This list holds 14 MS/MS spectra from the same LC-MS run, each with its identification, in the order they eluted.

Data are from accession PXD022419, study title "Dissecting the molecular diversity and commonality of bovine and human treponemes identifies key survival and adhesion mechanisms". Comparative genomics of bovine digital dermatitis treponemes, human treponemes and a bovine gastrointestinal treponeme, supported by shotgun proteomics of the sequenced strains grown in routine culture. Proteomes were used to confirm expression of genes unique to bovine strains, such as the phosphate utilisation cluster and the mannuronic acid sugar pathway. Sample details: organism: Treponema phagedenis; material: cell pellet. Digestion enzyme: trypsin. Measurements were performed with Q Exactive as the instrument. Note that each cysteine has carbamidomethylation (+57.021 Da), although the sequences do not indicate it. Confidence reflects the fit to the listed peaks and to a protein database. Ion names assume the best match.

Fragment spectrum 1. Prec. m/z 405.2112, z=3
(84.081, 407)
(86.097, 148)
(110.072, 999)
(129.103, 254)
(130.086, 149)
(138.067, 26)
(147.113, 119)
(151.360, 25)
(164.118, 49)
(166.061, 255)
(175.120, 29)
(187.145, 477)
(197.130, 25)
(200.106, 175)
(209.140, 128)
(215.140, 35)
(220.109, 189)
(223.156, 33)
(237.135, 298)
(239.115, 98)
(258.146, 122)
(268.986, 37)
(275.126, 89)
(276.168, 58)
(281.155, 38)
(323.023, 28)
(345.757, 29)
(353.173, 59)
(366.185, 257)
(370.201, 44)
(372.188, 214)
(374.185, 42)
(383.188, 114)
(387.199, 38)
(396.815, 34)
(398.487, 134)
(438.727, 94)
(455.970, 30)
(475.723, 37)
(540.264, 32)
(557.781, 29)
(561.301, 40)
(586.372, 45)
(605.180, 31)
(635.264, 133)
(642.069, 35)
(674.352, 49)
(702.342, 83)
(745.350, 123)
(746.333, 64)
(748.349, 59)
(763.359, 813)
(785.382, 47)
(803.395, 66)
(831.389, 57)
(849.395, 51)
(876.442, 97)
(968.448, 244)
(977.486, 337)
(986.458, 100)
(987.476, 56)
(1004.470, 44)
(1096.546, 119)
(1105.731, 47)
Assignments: y1 +K 147.11; y4 +REE 561.30; y4 2+ 281.16; y6 +SD 763.36; y7 +L 876.44; y7 2+ 438.73; y8 +T 977.49; y9 2+ +H 557.78; y9 3+ 372.19; b2 +VH 237.14; y1-H2O 129.10; y1-NH3 130.09; y2-H2O 258.15; y6-H2O 745.35; y6-NH3 746.33; y9-H2O 1096.55; a2 209.14; int. TL-CO 187.15; int. TL-H2O 197.13; int. TL 215.14; int. HT 239.12; Imm-K-NH3 84.08; Imm-L/I 86.10; Imm-H 110.07
ID: VHTLSDREEK
Confidence: 99%
PTMs: none
Calculated monoisotopic mass: 1212.6099 Da
Precursor mass error: +1.6 ppm
Share of listed intensity explained: 64%
Order not shown by the fragments: S5-D6, R7-E9

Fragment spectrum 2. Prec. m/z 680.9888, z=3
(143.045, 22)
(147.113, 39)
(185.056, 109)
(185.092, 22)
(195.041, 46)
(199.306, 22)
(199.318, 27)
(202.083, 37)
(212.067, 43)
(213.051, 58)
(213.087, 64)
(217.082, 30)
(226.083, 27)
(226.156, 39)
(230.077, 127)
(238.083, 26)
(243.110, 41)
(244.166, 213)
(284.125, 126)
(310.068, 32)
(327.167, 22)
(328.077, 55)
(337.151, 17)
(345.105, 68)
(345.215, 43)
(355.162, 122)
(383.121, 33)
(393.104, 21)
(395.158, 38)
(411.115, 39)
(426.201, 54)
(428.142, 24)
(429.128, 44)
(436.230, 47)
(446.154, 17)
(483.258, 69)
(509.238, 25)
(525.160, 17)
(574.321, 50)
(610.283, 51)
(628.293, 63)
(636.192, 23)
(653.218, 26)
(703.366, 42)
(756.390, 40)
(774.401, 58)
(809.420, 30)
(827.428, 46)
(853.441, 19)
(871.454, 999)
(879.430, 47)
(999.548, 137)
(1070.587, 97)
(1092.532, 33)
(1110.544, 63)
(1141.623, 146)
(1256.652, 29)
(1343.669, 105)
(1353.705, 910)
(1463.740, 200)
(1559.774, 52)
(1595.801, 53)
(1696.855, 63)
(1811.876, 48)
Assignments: y1 +K 147.11; y2 +P 244.17; y3 +T 345.22; y5 +QT 574.32; y6 +E 703.37; y7 +A 774.40; y8 +P 871.45; y8 2+ 436.23; y9 +K 999.55; y10 +A 1070.59; y11 +A 1141.62; y12 +D 1256.65; y13 +P 1353.71; y15 +NQ 1595.80; y16 +T 1696.86; y17 +D 1811.88; b2 +DN 230.08; b3 +D 345.11; b4 +T 446.15; y2-H2O 226.16; y7-H2O 756.39; y8-H2O 853.44; y14-H2O 1463.74; b2-H2O 212.07; b2-NH3 213.05; b3-NH3 328.08; b4-H2O 428.14; b4-NH3 429.13; a2 202.08; int. PD-CO 185.09; int. PD 213.09; int. DT 217.08; int. NQ 243.11; int. PDA 284.13; int. PDAA 355.16; int. PAEQ 426.20; int. PDAAK 483.26; int. PAEQTT 628.29
ID: DNDTNQPDAAKPAEQTTPK
Confidence: 99%
PTMs: none
Calculated monoisotopic mass: 2039.9396 Da
Precursor mass error: +2.4 ppm
Share of listed intensity explained: 81%
Order not shown by the fragments: D1-N2, N5-Q6, Q15-T16

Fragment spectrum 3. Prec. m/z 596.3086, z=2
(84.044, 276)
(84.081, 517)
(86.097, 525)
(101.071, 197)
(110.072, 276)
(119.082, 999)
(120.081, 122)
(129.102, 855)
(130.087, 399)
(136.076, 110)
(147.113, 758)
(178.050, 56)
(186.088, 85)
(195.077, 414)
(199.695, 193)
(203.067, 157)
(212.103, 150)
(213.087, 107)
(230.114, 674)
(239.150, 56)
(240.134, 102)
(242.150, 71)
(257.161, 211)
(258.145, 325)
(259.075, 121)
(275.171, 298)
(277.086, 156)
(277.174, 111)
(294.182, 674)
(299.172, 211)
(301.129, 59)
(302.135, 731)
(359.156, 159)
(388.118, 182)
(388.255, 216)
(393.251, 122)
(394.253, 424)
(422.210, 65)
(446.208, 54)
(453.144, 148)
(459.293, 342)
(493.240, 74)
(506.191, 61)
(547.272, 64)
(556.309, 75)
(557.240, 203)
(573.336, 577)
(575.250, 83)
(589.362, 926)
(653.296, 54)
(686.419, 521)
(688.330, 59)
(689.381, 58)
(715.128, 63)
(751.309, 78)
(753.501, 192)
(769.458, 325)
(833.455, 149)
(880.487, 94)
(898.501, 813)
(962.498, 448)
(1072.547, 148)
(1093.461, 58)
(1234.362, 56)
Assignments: y1 +K 147.11; y2 +Q 275.17; y3 +L 388.26; y4 +A 459.29; y5 +N 573.34; y6 +I 686.42; y7 +M(ox) 833.46; y8 +E 962.50; b2 +TQ 230.11; b3 +E 359.16; b4 +M(ox) 506.19; y1-H2O 129.10; y1-NH3 130.09; y2-H2O 257.16; y2-NH3 258.15; y5-NH3 556.31; y7-CH4SO 769.46; y8-CH4SO 898.50; y9-H2O 1072.55; b2-H2O 212.10; b2-NH3 213.09; int. INA 299.17; int. M(ox)INA 446.21; Imm-E-H2O 84.04; Imm-K-NH3 84.08; Imm-L/I 86.10; Imm-Q 101.07
ID: TQEM(ox)INALQK
Confidence: 99%
PTMs: oxidation on M4
Calculated monoisotopic mass: 1190.5965 Da
Precursor mass error: +5.1 ppm
Share of listed intensity explained: 56%
Order not shown by the fragments: T1-Q2

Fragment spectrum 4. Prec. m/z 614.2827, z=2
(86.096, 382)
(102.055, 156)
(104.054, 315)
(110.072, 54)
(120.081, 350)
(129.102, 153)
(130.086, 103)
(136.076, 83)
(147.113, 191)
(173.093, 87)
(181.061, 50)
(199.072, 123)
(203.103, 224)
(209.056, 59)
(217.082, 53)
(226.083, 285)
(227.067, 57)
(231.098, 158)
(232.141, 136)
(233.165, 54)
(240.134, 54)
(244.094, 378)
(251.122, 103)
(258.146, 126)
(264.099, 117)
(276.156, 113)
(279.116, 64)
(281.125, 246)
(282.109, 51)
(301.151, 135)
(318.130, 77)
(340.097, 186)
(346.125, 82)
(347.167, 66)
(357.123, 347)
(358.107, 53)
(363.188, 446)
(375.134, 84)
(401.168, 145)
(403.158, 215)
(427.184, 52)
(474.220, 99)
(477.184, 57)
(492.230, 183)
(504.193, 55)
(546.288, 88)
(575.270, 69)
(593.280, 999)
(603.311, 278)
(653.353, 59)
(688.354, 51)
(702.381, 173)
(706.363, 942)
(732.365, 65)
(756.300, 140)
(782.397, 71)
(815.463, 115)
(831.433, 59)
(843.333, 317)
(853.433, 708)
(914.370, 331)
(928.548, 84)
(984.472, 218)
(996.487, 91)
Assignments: y1 +K 147.11; y2 +E 276.16; y3 +S 363.19; y4 +E 492.23; y5 +T 593.28; y6 +I 706.36; y7 +F 853.43; y8 +M 984.47; b2 +EN 244.09; b3 +M 375.13; y1-H2O 129.10; y1-NH3 130.09; y2-H2O 258.15; y4-H2O 474.22; y5-H2O 575.27; y6-H2O 688.35; b2-H2O 226.08; b2-NH3 227.07; b3-H2O 357.12; b3-NH3 358.11; b4-H2O 504.19; a1 102.06; int. ES-H2O 199.07; int. TE-CO 203.10; int. ES 217.08; int. TE 231.10; int. MF-CO 251.12; int. MF 279.12; int. TES 318.13; int. ESE 346.13; Imm-L/I 86.10; Imm-M 104.05; Imm-F 120.08
ID: ENMFITESEK
Confidence: 99%
PTMs: none
Calculated monoisotopic mass: 1226.5489 Da
Precursor mass error: +1.6 ppm
Share of listed intensity explained: 68%
Order not shown by the fragments: E1-N2
Apparently also in the isolation window: SNVLLVGPTGSGK, charge 2, m/z 614.85; its peaks: b3 301.15; y6 546.29; y7 603.31; y8 702.38; y9 815.46; y10 928.55

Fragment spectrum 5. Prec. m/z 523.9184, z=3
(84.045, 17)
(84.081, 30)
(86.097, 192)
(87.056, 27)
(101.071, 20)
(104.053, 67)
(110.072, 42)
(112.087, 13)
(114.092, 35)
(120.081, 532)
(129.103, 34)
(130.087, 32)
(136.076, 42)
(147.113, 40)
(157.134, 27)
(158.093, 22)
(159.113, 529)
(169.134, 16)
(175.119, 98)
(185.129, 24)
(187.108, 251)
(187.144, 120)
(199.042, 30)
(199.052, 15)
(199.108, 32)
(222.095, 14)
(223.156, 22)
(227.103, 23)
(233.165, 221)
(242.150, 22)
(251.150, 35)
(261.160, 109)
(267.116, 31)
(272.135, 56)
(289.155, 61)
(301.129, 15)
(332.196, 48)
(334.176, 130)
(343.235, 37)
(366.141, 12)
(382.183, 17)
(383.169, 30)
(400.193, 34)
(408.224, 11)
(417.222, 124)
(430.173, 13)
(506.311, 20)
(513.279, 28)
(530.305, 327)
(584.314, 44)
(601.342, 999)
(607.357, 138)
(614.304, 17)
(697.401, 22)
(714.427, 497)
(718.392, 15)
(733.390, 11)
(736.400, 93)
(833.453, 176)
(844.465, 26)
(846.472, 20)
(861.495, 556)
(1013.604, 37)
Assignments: y1 +K 147.11; y3 +PV 343.24; y7 733.39; y8 +I 846.47; y1-H2O 129.10; y1-NH3 130.09; y5-NH3 530.31; a2 267.12; int. EYH 430.17; Imm-E-H2O 84.05; Imm-K-NH3 84.08; Imm-L/I 86.10; Imm-M 104.05; Imm-H 110.07; Imm-F 120.08; Imm-Y 136.08
ID: MYEYHIEGGFPVK
Confidence: 90%
PTMs: none
Calculated monoisotopic mass: 1568.7334 Da
Precursor mass error: +0.0 ppm
Share of listed intensity explained: 23%
Order not shown by the fragments: M1-H5, E7-F10, P11-V12
Apparently also in the isolation window: SVFLALQNR, charge 2, m/z 524.30; its peaks: y1 175.12; b2 187.11; b3 334.18; y3 417.22; y5 601.34; y6 714.43; y7 861.50

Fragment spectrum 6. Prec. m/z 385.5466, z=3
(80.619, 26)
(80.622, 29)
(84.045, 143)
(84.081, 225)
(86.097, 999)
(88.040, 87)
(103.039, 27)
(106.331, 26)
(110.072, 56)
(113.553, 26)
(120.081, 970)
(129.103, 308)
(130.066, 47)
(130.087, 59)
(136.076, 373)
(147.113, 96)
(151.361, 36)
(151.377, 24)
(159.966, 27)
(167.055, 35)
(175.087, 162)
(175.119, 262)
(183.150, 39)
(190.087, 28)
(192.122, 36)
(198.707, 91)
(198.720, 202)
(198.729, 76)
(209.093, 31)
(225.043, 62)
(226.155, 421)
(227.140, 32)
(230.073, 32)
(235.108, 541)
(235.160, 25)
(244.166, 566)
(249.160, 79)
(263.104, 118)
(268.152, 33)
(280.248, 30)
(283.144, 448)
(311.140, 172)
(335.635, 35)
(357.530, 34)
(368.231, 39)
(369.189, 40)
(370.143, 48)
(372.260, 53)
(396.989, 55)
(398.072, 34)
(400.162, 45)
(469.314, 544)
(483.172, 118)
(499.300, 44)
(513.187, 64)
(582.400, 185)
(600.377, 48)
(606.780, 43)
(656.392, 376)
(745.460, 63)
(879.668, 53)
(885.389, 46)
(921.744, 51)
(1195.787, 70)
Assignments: y1 +K 147.11; y2 +P 244.17; y3 +K 372.26; y4 +P 469.31; y4 2+ 235.16; y5 +L 582.40; y6 +Y 745.46; y6 3+ 249.16; b2 +DF 263.10; y1-H2O 129.10; y1-NH3 130.09; y2-H2O 226.16; y2-NH3 227.14; a1 88.04; a2 235.11; int. FY-CO 283.14; int. FY 311.14; Imm-K-NH3 84.08; Imm-L/I 86.10; Imm-F 120.08; Imm-Y 136.08
ID: DFFYLPKPK
Confidence: 99%
PTMs: none
Calculated monoisotopic mass: 1153.6172 Da
Precursor mass error: +0.7 ppm
Share of listed intensity explained: 69%
Order not shown by the fragments: D1-F2

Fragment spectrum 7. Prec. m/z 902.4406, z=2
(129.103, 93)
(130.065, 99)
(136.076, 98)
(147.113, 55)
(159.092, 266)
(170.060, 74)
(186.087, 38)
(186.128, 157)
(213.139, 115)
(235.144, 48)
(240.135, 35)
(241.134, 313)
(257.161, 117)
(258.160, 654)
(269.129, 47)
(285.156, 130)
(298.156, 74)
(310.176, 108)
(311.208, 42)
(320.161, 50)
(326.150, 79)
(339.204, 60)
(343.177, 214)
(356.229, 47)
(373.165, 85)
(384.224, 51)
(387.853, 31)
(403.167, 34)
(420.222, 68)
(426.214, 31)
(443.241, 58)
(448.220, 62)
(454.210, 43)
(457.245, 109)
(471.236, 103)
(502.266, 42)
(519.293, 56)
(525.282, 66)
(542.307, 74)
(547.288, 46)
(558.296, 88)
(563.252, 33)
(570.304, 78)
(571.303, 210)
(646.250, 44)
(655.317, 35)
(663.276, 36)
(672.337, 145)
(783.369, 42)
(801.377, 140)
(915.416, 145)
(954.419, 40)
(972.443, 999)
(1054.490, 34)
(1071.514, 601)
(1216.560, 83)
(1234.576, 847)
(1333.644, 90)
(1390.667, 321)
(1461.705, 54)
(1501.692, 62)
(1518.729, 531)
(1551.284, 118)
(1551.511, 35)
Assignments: y1 +K 147.11; y2 +Y 310.18; y3 +F 457.25; y4 +T 558.30; y5 +N 672.34; y6 +E 801.38; y7 +N 915.42; y8 +G 972.44; y9 +V 1071.51; y10 +Y 1234.58; y11 +V 1333.64; y12 +G 1390.67; y13 +A 1461.71; y14 +G 1518.73; b3 +WVG 343.18; b5 +AG 471.24; b6 +V 570.30; y1-H2O 129.10; y6-H2O 783.37; y9-NH3 1054.49; y10-H2O 1216.56; y14-NH3 1501.69; a2 258.16; a5 443.24; a6 542.31; int. GAG 186.09; int. VGAG 285.16; int. GVY 320.16; Imm-Y 136.08; Imm-W 159.09
ID: WVGAGVYVGNENTFYK
Confidence: 99%
PTMs: none
Calculated monoisotopic mass: 1802.8628 Da
Precursor mass error: +2.1 ppm
Share of listed intensity explained: 72%
Order not shown by the fragments: W1-V2

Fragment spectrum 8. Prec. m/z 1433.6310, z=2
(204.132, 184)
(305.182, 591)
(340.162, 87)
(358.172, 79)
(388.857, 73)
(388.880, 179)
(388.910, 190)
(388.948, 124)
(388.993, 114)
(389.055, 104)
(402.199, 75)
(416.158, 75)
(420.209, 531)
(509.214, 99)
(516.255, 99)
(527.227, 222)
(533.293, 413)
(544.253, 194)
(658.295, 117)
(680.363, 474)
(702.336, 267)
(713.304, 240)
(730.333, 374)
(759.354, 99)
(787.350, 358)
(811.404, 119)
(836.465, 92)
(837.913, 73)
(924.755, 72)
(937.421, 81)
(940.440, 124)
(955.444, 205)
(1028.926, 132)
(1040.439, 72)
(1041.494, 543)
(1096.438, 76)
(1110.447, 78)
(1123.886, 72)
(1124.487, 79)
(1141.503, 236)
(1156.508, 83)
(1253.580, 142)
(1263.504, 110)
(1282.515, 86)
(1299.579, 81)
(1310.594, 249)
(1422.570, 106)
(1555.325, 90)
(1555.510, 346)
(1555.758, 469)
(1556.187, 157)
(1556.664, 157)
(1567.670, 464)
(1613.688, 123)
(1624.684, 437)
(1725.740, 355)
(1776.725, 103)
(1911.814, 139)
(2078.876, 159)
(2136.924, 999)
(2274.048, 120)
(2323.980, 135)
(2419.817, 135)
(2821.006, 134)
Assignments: y2 +GK 204.13; y3 +T 305.18; y4 +D 420.21; y5 +I 533.29; y6 +F 680.36; y7 +M 811.40; y8 +E 940.44; y9 +T 1041.49; y10 +D 1156.51; y11 +P 1253.58; y12 +G 1310.59; y14 +PC 1567.67; y15 +G 1624.68; y16 +T 1725.74; y18 +GE 1911.81; y20 2+ +PA 1040.44; y21 +G 2136.92; b3 +KDN 358.17; b4 +W 544.25; b5 +W 730.33; b6 +G 787.35; b8 +PA 955.44; b10 +GE 1141.50; b12 +TG 1299.58; b14 +PC 1556.66; b15 +G 1613.69; y4-H2O 402.20; b3-H2O 340.16; b4-NH3 527.23; b5-NH3 713.30; b8-H2O 937.42; b10-NH3 1124.49; a4 516.26; a5 702.34; a6 759.35; int. DNW 416.16
ID: KDNWWGPAGETGPCGPDTEMFIDTGK
Confidence: 99%
PTMs: only the fixed ones
Calculated monoisotopic mass: 2865.2374 Da
Precursor mass error: +3.5 ppm
Share of listed intensity explained: 71%
Order not shown by the fragments: K1-N3, P7-A8, G9-E10, P13-C14, G25-K26

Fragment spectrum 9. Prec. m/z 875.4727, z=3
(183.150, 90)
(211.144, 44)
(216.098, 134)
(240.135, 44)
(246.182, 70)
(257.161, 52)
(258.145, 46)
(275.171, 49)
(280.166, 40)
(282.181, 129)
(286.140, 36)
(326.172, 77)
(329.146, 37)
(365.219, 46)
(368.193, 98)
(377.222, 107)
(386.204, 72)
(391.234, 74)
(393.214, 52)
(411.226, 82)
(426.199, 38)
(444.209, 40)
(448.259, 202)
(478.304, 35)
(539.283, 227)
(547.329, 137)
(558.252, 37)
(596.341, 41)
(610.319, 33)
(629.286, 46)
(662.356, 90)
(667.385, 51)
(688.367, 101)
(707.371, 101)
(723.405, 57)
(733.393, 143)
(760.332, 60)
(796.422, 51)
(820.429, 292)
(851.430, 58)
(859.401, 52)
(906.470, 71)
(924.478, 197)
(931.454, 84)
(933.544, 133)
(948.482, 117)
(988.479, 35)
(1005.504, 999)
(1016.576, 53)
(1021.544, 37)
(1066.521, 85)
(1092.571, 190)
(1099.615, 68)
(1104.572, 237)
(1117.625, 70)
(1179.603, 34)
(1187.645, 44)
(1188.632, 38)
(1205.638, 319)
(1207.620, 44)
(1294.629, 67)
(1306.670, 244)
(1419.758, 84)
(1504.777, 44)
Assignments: y2 +VK 246.18; y3 +M 377.22; y4 +A 448.26; y5 +V 547.33; y6 +D 662.36; y7 +A 733.39; y8 +S 820.43; y9 +Q 948.48; y10 +G 1005.50; y11 +V 1104.57; y13 +TT 1306.67; b3 +GLS 258.15; b4 +Q 386.20; b6 +PI 596.34; b7 +A 667.39; b8 +E 796.42; b9 +Q 924.48; b11 +PA 1092.57; y9-NH3 931.45; y10-NH3 988.48; b3-H2O 240.14; b4-H2O 368.19; b9-H2O 906.47; b12-H2O 1187.65; b12-NH3 1188.63; int. PI-CO 183.15; int. PI 211.14; int. SQ 216.10; int. PIA 282.18; int. ADV 286.14; int. AEQ 329.15; int. PIAE 411.23; int. AEQP 426.20; int. PIAEQ 539.28
ID: GLSQPIAEQPALLTTVGQSADVAMVK
Confidence: 99%
PTMs: none
Calculated monoisotopic mass: 2623.3891 Da
Precursor mass error: +2.7 ppm
Share of listed intensity explained: 69%
Order not shown by the fragments: G1-S3, P5-I6, P10-A11, V25-K26
Apparently also in the isolation window: MNPLDLSQYPAEPFK, charge 2, m/z 875.43; its peaks: y3 391.23; y6 688.37; y7 851.43; y9 1066.52; y10 1179.60; y11 1294.63; y13 1504.78

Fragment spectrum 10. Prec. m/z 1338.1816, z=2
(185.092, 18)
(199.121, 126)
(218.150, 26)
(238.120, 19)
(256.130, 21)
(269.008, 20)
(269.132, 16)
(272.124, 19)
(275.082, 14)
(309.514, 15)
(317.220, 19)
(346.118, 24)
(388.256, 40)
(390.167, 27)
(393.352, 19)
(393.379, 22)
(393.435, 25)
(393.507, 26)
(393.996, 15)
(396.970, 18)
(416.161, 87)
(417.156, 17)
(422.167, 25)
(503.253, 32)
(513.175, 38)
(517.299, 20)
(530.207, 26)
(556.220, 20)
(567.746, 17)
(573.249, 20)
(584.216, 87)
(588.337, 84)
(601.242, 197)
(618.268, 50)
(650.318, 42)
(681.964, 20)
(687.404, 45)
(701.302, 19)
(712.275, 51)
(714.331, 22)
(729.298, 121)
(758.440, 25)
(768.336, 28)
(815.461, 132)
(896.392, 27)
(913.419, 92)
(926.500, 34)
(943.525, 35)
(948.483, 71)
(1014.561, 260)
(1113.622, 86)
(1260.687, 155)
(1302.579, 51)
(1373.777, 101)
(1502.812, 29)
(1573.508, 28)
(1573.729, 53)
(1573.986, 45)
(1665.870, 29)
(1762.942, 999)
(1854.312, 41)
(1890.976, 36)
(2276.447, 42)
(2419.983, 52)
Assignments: y2 +AK 218.15; y3 +V 317.22; y4 +A 388.26; y5 +E 517.30; y6 +A 588.34; y7 +V 687.40; y8 +A 758.44; y9 +G 815.46; y10 +Q 943.53; y11 +A 1014.56; y12 +V 1113.62; y13 +F 1260.69; y14 +L 1373.78; y15 +E 1502.81; y16 +Y 1665.87; y17 +P 1762.94; y18 +Q 1890.98; b7 714.33; b9 +AQ 913.42; b12 +PYE 1302.58; y10-NH3 926.50; b8-NH3 768.34; b9-NH3 896.39; int. PS 185.09; int. APS-H2O 238.12; int. APS 256.13; int. AEA 272.12; int. CN 275.08; int. ACN 346.12; int. PYE 390.17; int. PSAC 416.16; int. ACNA 417.16; int. PYEL 503.25; int. PSACN 530.21; int. PSACNA 601.24; int. PYELF 650.32
ID: LAPSACNAQPYELFVAQGAVAEAVAK
Confidence: 99%
PTMs: only the fixed ones
Calculated monoisotopic mass: 2674.3425 Da
Precursor mass error: +2.3 ppm
Share of listed intensity explained: 73%
Order not shown by the fragments: L1-N7, A25-K26

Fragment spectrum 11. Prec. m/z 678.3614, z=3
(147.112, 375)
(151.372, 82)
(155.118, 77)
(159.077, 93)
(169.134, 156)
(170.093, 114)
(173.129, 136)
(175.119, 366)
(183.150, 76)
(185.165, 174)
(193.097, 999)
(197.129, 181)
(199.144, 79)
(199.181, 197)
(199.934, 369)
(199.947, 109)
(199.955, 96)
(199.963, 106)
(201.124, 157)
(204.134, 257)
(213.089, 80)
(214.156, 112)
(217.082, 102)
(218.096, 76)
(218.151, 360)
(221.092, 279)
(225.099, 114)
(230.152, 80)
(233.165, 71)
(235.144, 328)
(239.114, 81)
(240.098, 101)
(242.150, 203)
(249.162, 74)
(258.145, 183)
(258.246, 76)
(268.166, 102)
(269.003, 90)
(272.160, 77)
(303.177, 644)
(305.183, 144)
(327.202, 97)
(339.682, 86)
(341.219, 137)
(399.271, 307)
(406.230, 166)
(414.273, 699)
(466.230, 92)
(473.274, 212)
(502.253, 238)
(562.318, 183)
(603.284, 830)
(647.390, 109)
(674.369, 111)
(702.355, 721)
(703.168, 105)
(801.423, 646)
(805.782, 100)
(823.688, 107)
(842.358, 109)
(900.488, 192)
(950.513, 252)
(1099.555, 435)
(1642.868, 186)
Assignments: y1 +R 175.12; y2 +Q 303.18; y5 +GQD 603.28; y6 +V 702.36; y7 +V 801.42; y8 +V 900.49; b2 +LQ 242.15; a2 214.16; int. SLA 272.16
ID: LQESQYISLAVVVGQDQR
Confidence: 90%
PTMs: none
Calculated monoisotopic mass: 2032.0589 Da
Precursor mass error: +1.7 ppm
Share of listed intensity explained: 28%
Order not shown by the fragments: L1-Q2, E3-A10, G14-D16

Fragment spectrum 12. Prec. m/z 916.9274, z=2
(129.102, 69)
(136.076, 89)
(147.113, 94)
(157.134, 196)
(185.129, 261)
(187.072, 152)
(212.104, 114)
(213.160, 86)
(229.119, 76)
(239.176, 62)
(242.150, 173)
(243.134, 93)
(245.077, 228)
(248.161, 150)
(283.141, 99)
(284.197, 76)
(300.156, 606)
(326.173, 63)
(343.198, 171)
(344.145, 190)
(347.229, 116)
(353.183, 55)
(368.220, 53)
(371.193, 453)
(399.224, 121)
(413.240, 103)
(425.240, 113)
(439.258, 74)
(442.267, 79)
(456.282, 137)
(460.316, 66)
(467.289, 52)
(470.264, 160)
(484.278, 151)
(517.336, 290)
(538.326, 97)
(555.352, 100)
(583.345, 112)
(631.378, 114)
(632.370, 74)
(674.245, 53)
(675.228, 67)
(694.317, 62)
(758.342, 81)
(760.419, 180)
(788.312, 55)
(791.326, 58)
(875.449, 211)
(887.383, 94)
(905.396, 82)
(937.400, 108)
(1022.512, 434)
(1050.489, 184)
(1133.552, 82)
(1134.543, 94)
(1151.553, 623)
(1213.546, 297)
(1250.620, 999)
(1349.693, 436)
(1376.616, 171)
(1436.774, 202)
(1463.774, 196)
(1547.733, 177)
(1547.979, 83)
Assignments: y5 694.32; y7 +QD 937.40; y8 +I 1050.49; y9 +Y 1213.55; y10 +Y 1376.62; b2 +DE 245.08; b3 +V 344.15; Imm-Y 136.08
ID: DEVLYYIQDEFENR
Confidence: 90%
PTMs: none
Calculated monoisotopic mass: 1831.8265 Da
Precursor mass error: +7.5 ppm
Share of listed intensity explained: 13%
Order not shown by the fragments: D1-E2, Q8-D9, E10-R14
Apparently also in the isolation window: ALGELVVEFDENGLVTK, charge 2, m/z 916.99; its peaks: y1 147.11; b2 185.13; b3 242.15; y2 248.16; y3 347.23; b4 371.19; y4 460.32; b5 484.28; y5 517.34; b6 583.35; y6 631.38; y7 760.42; y8 875.45; y9 1022.51; y10 1151.55; y12 1349.69

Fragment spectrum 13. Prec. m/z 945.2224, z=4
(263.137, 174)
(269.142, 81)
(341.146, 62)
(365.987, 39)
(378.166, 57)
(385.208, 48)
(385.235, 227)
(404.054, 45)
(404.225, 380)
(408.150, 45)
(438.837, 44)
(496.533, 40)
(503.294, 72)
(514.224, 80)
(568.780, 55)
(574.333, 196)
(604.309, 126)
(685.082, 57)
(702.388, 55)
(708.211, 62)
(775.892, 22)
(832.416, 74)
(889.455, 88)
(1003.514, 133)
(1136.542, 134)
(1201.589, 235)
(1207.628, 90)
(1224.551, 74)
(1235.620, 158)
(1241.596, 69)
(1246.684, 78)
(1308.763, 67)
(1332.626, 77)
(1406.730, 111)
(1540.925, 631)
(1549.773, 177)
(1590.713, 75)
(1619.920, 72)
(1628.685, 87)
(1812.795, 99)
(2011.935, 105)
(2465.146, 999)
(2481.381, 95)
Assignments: y3 +TQR 404.23; y4 +V 503.29; y5 +A 574.33; y6 +Q 702.39; y10 1201.59; y11 +M 1332.63; b10 1136.54; b10 2+ 568.78; b11 +V 1235.62; b14 +SVQ 1549.77; b15 2+ +N 832.42; a11 1207.63; int. EQQQ 514.22
ID: GFHTSLHENLVSVQNLIDLAGEAMNEQQQAVTQR
Confidence: 90%
PTMs: none
Calculated monoisotopic mass: 3776.8540 Da
Precursor mass error: +1.7 ppm
Share of listed intensity explained: 31%
Order not shown by the fragments: G1-L10, S12-Q14, L16-A23, N25-Q28, T32-R34

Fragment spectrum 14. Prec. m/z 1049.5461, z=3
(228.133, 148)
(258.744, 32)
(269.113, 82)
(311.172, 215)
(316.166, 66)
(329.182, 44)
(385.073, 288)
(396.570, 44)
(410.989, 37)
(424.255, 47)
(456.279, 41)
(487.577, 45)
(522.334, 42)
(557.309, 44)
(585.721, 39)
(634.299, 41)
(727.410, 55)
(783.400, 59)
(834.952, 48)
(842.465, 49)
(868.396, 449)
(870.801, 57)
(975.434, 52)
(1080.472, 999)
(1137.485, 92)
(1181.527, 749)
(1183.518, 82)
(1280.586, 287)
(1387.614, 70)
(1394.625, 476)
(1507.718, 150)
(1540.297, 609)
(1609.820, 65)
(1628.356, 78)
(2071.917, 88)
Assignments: y5 634.30; y7 +SF 868.40; y9 +PD 1080.47; y10 +T 1181.53; y11 +V 1280.59; y12 +N 1394.63; y13 +I 1507.72; b2 +NI 228.13; b3 +T 329.18; b3-H2O 311.17; b4-H2O 424.26; int. PAF 316.17; int. ITIQ 456.28; int. PAFIQ 557.31
ID: NITIQTELPAFIQGIINVTPDSFWEGSR
Confidence: 90%
PTMs: none
Calculated monoisotopic mass: 3145.6084 Da
Precursor mass error: +2.6 ppm
Share of listed intensity explained: 65%
Order not shown by the fragments: N1-I2, I4-I15, P20-D21, S22-F23, W24-R28